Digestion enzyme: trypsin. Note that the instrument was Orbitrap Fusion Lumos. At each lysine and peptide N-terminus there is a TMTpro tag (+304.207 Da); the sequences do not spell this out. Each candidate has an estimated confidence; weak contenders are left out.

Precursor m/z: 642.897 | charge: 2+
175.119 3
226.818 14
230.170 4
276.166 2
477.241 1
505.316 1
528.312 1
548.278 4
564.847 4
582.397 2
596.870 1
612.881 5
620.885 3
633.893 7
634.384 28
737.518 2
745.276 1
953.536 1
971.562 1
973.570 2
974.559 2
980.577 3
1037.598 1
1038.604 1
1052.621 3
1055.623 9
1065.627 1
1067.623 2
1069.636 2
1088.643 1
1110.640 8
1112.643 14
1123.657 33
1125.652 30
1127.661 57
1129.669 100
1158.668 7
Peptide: KAGGSTR
Conf.: very likely
PTMs: only the fixed ones; Formula: C42[13C]14H99N13[15N]4O16; Monoisotopic mass: 1283.7807 Da; Intensity explained: 14%; Bond coverage: 4 of 6; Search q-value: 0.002; Precursor neutral mass: 1283.779 Da
Fragment assignments: 175.12 [y(1)+], 276.17 [y(2)+], 477.24 [y(5)+], 548.28 [y(6)+], 737.52 [b(1)+], 505.32 [b(5)++], 633.89 [parent-H2O++], 634.38 [parent-NH3++]